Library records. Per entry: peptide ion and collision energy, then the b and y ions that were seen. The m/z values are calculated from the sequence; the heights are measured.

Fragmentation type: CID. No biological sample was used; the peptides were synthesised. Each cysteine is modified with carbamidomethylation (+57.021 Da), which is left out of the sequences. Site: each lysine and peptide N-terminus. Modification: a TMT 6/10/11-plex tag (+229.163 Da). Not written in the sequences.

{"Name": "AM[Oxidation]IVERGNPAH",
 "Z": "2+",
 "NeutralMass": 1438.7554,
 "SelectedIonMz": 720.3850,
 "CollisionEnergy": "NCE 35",
 "mz": [301.207, 324.167, 448.243, 495.231, 496.767, 558.805, 561.327, 607.332, 642.850, 660.395, 780.375, 789.438, 879.443, 945.539, 992.527, 1002.560, 1116.603, 1139.563, 1284.693],
 "intensity": [12, 16, 9, 9, 6, 31, 6, 16, 100, 19, 9, 16, 16, 9, 16, 3, 22, 9, 34],
 "annotation": ["b1", "y3", "b2", "y5", "y9++", "b8++", "b3", "b9++", "b10++", "b4", "y7", "b5", "y8", "b6", "y9", "b7", "b8", "y10", "b10"]}

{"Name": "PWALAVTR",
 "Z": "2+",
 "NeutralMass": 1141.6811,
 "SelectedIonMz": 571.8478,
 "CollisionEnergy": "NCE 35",
 "mz": [175.119, 276.167, 327.223, 375.235, 446.272, 513.302, 559.356, 584.339, 630.393, 697.423, 768.461, 816.473, 867.529, 968.577],
 "intensity": [20, 4, 1, 5, 16, 26, 23, 40, 35, 60, 100, 27, 65, 37],
 "annotation": ["y1", "y2", "b1", "y3", "y4", "b2", "y5", "b3", "y6", "b4", "b5", "y7", "b6", "b7"]}

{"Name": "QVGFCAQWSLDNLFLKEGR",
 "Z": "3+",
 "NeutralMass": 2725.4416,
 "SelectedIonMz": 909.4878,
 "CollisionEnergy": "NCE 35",
 "mz": [358.229, 359.724, 361.183, 416.266, 457.297, 489.800, 514.319, 546.342, 660.877, 661.387, 717.419, 718.441, 821.418, 831.525, 853.975, 892.455, 918.004, 953.523, 978.593, 1020.513, 1033.538, 1091.677, 1107.072, 1135.583, 1183.640, 1185.117, 1205.720, 1206.593, 1248.161, 1276.672, 1293.625, 1320.747, 1406.709, 1433.831, 1520.863, 1521.736, 1706.943, 1748.863],
 "intensity": [33, 8, 8, 3, 23, 13, 18, 13, 13, 33, 10, 26, 26, 21, 23, 21, 3, 13, 28, 59, 21, 10, 15, 85, 21, 100, 28, 38, 80, 54, 8, 18, 5, 8, 18, 77, 8, 3],
 "annotation": ["b1", "y4++", "y3", "y5++", "b2", "y6++", "b3", "y7++", "y9++", "b4", "y10++", "y4", "b5", "y5", "y12++", "b6", "y13++", "y14++", "y6", "b7", "y15++", "y7", "y16++", "y17++", "b16++", "y18++", "y8", "b8", "b17++", "b18++", "b9", "y9", "b10", "y10", "y11", "b11", "y12", "b13"]}

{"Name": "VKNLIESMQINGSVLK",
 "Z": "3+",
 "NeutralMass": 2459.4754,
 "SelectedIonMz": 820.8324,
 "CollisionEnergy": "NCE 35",
 "mz": [343.752, 376.276, 400.773, 457.315, 480.308, 489.360, 513.857, 578.379, 588.428, 621.895, 675.460, 686.497, 687.415, 732.482, 751.444, 774.437, 800.539, 807.986, 846.525, 865.008, 888.000, 893.518, 913.624, 937.034, 959.609, 986.569, 1026.708, 1043.111, 1087.667, 1155.750, 1242.782, 1305.740, 1373.823, 1501.881, 1614.965],
 "intensity": [2, 13, 3, 8, 2, 22, 12, 24, 10, 28, 11, 4, 26, 40, 100, 1, 5, 46, 19, 43, 1, 14, 3, 14, 7, 11, 5, 7, 3, 6, 3, 1, 4, 4, 1],
 "annotation": ["b2++", "y1", "b3++", "b4++", "y7++", "y2", "b5++", "b6++", "y3", "b7++", "y4", "b2", "b8++", "y5", "b9++", "y12++", "b3", "b10++", "y6", "b11++", "y14++", "b12++", "b4", "b13++", "y7", "b14++", "b5", "b15++", "y8", "b6", "b7", "y10", "b8", "b9", "b10"]}

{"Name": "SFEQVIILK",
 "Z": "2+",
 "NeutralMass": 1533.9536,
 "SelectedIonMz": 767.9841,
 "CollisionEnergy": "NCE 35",
 "mz": [317.202, 358.268, 376.276, 407.802, 464.271, 471.831, 489.360, 593.313, 602.444, 609.887, 715.528, 721.372, 814.596, 820.440, 933.524, 942.655, 1046.608, 1071.698, 1159.692, 1218.766],
 "intensity": [16, 1, 84, 1, 20, 3, 74, 63, 80, 5, 100, 83, 39, 93, 90, 50, 76, 36, 45, 15],
 "annotation": ["b1", "y4++", "y1", "y5++", "b2", "y6++", "y2", "b3", "y3", "y8++", "y4", "b4", "y5", "b5", "b6", "y6", "b7", "y7", "b8", "y8"]}

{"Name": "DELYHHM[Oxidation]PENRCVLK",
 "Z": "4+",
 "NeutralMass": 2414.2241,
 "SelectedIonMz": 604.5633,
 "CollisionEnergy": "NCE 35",
 "mz": [345.197, 376.276, 444.227, 474.240, 489.360, 509.805, 512.756, 555.955, 556.598, 574.326, 586.274, 587.324, 588.428, 622.853, 648.004, 680.659, 691.019, 696.370, 699.321, 748.459, 750.387, 756.343, 764.900, 887.446],
 "intensity": [3, 4, 3, 3, 9, 19, 10, 3, 3, 3, 13, 6, 100, 21, 3, 1, 3, 11, 4, 3, 8, 1, 6, 12],
 "annotation": ["b1", "y1", "b5++", "b2", "y2", "y6++", "b6++", "y11+++", "b11+++", "y7++", "b7++", "b3", "y3", "y8++", "y13+++", "b14+++", "y14+++", "y9++", "b9++", "y4", "b4", "b10++", "y10++", "b5"]}

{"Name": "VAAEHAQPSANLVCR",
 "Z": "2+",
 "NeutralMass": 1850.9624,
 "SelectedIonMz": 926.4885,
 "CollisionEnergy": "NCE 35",
 "mz": [329.239, 335.150, 400.276, 434.218, 458.737, 468.759, 471.313, 547.302, 560.801, 596.320, 600.355, 626.814, 653.341, 661.345, 691.336, 709.883, 726.854, 732.382, 737.414, 759.417, 762.373, 808.451, 819.414, 839.433, 916.467, 936.510, 1033.563, 1044.526, 1115.563, 1120.595, 1191.632, 1252.621, 1305.675, 1381.664, 1418.759, 1452.701, 1517.827, 1523.738, 1677.858],
 "intensity": [19, 5, 32, 4, 2, 7, 34, 7, 5, 3, 100, 6, 16, 9, 5, 32, 4, 12, 79, 10, 14, 75, 19, 7, 94, 74, 3, 49, 78, 2, 6, 90, 7, 23, 6, 23, 6, 29, 7],
 "annotation": ["b1", "y2", "b2", "y3", "y8++", "b7++", "b3", "y4", "b9++", "b10++", "b4", "y11++", "b11++", "y5", "y12++", "b12++", "y13++", "y6", "b5", "b13++", "y14++", "b6", "y7", "b14++", "y8", "b7", "b8", "y9", "y10", "b9", "b10", "y11", "b11", "y12", "b12", "y13", "b13", "y14", "b14"]}

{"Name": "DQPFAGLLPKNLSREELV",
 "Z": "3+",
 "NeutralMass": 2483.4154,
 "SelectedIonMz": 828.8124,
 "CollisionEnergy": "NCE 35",
 "mz": [345.197, 423.240, 473.256, 570.308, 645.357, 658.890, 707.417, 717.377, 732.389, 763.461, 788.414, 820.501, 845.473, 849.012, 877.024, 884.530, 920.540, 958.064, 958.520, 959.516, 998.591, 1006.591, 1063.112, 1070.620, 1071.604, 1127.633, 1168.656, 1184.175, 1316.774, 1413.826, 1526.910],
 "intensity": [50, 8, 42, 5, 5, 3, 61, 16, 13, 39, 18, 8, 66, 11, 21, 16, 11, 8, 71, 45, 8, 100, 53, 55, 71, 26, 3, 5, 3, 45, 5],
 "annotation": ["b1", "y7++", "b2", "b3", "y5", "y9++", "y10++", "b4", "y6", "b10++", "b5", "y12++", "y7", "y13++", "b12++", "y14++", "b13++", "y15++", "b7", "y8", "b14++", "y16++", "b15++", "y17++", "b8", "b16++", "b9", "b17++", "y9", "y10", "y11"]}

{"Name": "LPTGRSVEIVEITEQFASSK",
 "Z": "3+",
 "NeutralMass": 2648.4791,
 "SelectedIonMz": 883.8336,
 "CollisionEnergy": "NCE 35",
 "mz": [343.254, 376.276, 377.742, 384.726, 440.307, 448.756, 463.308, 470.793, 513.277, 535.314, 550.340, 591.856, 598.376, 620.343, 621.377, 641.390, 684.864, 705.911, 734.398, 754.477, 762.453, 768.445, 790.940, 812.977, 841.509, 855.462, 877.498, 896.504, 904.996, 940.578, 941.528, 948.512, 1015.062, 1025.547, 1026.562, 1050.581, 1055.073, 1069.620, 1094.097, 1105.597, 1126.594, 1137.613, 1154.123, 1182.704, 1239.678, 1281.773, 1368.721, 1410.815, 1523.899, 1580.873, 1624.947, 1753.990, 1882.048],
 "intensity": [18, 24, 9, 2, 6, 1, 29, 4, 1, 17, 60, 16, 3, 5, 71, 24, 1, 74, 2, 2, 58, 56, 10, 43, 9, 25, 13, 30, 2, 5, 98, 2, 100, 20, 10, 93, 5, 7, 46, 1, 26, 28, 76, 9, 15, 7, 6, 5, 6, 3, 1, 3, 1],
 "annotation": ["b1", "y1", "b5++", "y5++", "b2", "y6++", "y2", "b7++", "y7++", "b8++", "y3", "b9++", "b4", "y9++", "y4", "b10++", "y10++", "b11++", "y11++", "b5", "b12++", "y5", "y12++", "b13++", "b6", "y13++", "b14++", "y6", "y14++", "b7", "b15++", "y15++", "b16++", "y7", "y16++", "b17++", "y17++", "b8", "b18++", "y18++", "y8", "b19++", "y19++", "b9", "y9", "b10", "y10", "b11", "b12", "y12", "b13", "b14", "b15"]}

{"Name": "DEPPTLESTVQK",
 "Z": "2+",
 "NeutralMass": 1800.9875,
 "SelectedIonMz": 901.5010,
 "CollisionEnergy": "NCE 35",
 "mz": [345.197, 376.276, 474.240, 504.334, 571.292, 603.403, 616.358, 664.885, 668.345, 704.450, 769.393, 791.482, 882.477, 920.525, 1011.520, 1033.609, 1098.552, 1134.657, 1199.599, 1231.710, 1298.668, 1328.762, 1426.726, 1457.805],
 "intensity": [29, 10, 63, 15, 5, 8, 1, 40, 1, 7, 7, 25, 6, 13, 13, 8, 4, 5, 4, 15, 7, 100, 7, 11],
 "annotation": ["b1", "y1", "b2", "y2", "b3", "y3", "y9++", "y10++", "b4", "y4", "b5", "y5", "b6", "y6", "b7", "y7", "b8", "y8", "b9", "y9", "b10", "y10", "b11", "y11"]}

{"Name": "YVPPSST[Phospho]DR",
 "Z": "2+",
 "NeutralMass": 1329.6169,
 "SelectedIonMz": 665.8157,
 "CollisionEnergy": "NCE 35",
 "mz": [290.146, 323.116, 371.642, 393.234, 420.168, 469.703, 471.160, 492.302, 558.192, 589.355, 645.224, 742.277, 773.440, 839.329, 860.472, 938.398, 1041.486, 1156.512],
 "intensity": [5, 1, 2, 9, 3, 7, 2, 36, 4, 11, 14, 25, 3, 6, 3, 1, 1, 100],
 "annotation": ["y2", "y5++", "y6++", "b1", "y7++", "y8++", "y3", "b2", "y4", "b3", "y5", "y6", "b5", "y7", "b6", "y8", "b7", "b8"]}

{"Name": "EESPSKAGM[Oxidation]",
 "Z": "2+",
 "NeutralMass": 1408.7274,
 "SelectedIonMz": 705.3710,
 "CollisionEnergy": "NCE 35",
 "mz": [359.213, 488.255, 558.819, 575.287, 594.337, 622.848, 651.370, 672.340, 835.455, 922.487, 1051.529],
 "intensity": [29, 71, 71, 57, 86, 100, 43, 29, 29, 43, 14],
 "annotation": ["b1", "b2", "b6++", "b3", "b7++", "b8++", "y4", "b4", "y6", "y7", "y8"]}

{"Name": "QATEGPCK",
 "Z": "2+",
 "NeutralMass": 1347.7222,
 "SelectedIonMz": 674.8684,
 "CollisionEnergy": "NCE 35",
 "mz": [345.694, 358.229, 376.276, 410.215, 429.266, 460.739, 496.258, 530.314, 536.306, 633.359, 659.356, 690.381, 716.378, 819.423, 920.471, 973.461, 991.508],
 "intensity": [3, 35, 16, 2, 31, 1, 1, 24, 6, 51, 94, 100, 24, 31, 54, 20, 72],
 "annotation": ["y4++", "b1", "y1", "y5++", "b2", "y6++", "y7++", "b3", "y2", "y3", "b4", "y4", "b5", "y5", "y6", "b7", "y7"]}

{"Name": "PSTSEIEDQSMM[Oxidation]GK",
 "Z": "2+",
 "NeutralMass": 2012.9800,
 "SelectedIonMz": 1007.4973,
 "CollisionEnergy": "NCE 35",
 "mz": [376.276, 414.255, 433.297, 515.303, 580.333, 602.335, 711.373, 731.377, 750.350, 798.405, 800.873, 844.461, 926.464, 973.504, 1041.491, 1088.531, 1170.533, 1216.589, 1283.617, 1303.621, 1412.660, 1434.662, 1499.692, 1581.697, 1600.740, 1638.719],
 "intensity": [9, 5, 12, 7, 5, 6, 4, 33, 3, 8, 2, 26, 39, 26, 10, 100, 9, 12, 9, 8, 2, 8, 4, 4, 3, 4],
 "annotation": ["y1", "b2", "y2", "b3", "y3", "b4", "y4", "b5", "y11++", "y5", "y12++", "b6", "y6", "b7", "y7", "b8", "y8", "b9", "y9", "b10", "y10", "b11", "y11", "b12", "y12", "b13"]}